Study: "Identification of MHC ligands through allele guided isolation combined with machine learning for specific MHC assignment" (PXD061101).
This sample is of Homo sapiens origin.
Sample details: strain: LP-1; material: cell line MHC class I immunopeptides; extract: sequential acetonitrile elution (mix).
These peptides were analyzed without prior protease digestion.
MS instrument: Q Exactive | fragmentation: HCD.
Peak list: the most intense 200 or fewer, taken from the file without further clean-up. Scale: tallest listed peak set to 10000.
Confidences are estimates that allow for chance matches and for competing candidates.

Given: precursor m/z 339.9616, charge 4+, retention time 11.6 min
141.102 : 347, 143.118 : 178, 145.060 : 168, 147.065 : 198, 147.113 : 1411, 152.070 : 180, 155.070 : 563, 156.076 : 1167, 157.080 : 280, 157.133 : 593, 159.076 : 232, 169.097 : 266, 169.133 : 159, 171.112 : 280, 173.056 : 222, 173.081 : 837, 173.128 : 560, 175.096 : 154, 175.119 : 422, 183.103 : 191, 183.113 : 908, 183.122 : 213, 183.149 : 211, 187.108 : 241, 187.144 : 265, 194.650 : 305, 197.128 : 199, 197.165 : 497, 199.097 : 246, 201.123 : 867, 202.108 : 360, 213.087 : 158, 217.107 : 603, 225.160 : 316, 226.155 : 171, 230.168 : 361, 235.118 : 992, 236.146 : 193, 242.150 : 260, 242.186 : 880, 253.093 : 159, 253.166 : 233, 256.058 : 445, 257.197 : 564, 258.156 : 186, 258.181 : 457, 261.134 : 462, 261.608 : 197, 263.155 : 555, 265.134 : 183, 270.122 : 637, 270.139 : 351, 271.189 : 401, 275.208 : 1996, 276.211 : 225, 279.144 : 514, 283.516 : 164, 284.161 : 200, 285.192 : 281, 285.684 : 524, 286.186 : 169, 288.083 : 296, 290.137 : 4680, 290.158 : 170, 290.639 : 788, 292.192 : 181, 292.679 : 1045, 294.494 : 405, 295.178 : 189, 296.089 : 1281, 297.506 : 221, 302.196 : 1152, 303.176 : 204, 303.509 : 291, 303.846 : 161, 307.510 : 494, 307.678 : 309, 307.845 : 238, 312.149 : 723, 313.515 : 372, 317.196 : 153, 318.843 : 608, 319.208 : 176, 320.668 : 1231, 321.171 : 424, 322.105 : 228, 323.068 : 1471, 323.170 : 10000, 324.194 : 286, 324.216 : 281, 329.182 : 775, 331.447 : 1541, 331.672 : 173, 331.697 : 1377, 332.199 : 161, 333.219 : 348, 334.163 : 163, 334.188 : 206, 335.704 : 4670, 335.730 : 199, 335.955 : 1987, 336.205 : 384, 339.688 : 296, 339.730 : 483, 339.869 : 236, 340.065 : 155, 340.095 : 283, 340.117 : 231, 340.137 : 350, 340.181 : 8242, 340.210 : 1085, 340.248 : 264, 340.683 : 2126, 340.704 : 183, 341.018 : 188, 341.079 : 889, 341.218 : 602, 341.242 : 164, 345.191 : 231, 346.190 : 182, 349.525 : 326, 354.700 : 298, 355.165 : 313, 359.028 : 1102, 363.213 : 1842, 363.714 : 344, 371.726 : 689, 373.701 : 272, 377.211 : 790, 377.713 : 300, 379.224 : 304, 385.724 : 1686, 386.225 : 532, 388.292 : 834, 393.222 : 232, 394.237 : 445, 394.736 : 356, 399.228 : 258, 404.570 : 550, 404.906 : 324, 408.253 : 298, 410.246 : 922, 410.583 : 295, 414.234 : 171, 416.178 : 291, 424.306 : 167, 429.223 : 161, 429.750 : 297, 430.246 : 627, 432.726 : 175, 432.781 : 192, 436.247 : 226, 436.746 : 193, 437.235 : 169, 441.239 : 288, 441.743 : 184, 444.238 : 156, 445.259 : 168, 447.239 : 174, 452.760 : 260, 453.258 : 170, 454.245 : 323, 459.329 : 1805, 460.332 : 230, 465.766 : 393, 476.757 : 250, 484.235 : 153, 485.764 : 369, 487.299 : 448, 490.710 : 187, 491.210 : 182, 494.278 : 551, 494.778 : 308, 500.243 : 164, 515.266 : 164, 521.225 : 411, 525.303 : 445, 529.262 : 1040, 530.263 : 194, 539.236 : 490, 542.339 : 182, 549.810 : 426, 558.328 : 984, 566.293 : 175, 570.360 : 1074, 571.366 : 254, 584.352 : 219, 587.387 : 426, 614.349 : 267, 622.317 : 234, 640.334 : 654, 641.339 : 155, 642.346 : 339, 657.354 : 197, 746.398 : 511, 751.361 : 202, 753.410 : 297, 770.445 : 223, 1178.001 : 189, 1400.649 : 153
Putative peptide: KLKGDDLQAIKK, 99%
Chemical formula: C60H109N17O18 | Monoisotopic mass: 1355.8136 Da | Matched intensity: 29% | Backbone bonds with an ion: 11 of 11 | Source protein: Heterogeneous nuclear ribonucleoproteins C1/C2 (HNRNPC, P07910) | Location: 187-198 | Organism: Homo sapiens | Order not fixed by the main ion series: none
Annotation:
- 147.11: y1
- 275.21: y2
- 388.29: y3
- 194.65: y3++
- 459.33: y4
- 230.17: y4++
- 587.39: y5
- 408.25: y7++
- 465.77: y8++
- 494.28: y9++
- 558.33: y10++
- 410.25: y11+++
- 242.19: b2
- 657.35: b6
- 329.18: b6++
- 770.45: b7
- 385.72: b7++
- 257.20: y2-H2O
- 258.18: y2-NH3
- 570.36: y5-NH3
- 285.68: y5-NH3++
- 485.76: y9-NH3++
- 549.81: y10-NH3++
- 225.16: b2-NH3
- 525.30: b5-NH3
- 263.16: b5-NH3++
- 640.33: b6-NH3
- 320.67: b6-NH3++
- 753.41: b7-NH3
- 377.21: b7-NH3++
- 441.24: b8-NH3++
- 476.76: b9-NH3++
- 335.70: p-NH3++++
- 288.08: internal GDD
- 414.23: internal LKGD
- 416.18: internal KGDD
- 276.21: y2 iso1
- 286.19: y5-NH3++ iso1
- 321.17: b6-NH3++ iso1
- 335.96: p-NH3++++ iso1
- 336.21: p-NH3++++ iso2
- 377.71: b7-NH3++ iso1
- 386.23: b7++ iso1
- 410.58: y11+++ iso1
- 441.74: b8-NH3++ iso1
- 460.33: y4 iso1
- 494.78: y9++ iso1
- 571.37: y5-NH3 iso1
- 641.34: b6-NH3 iso1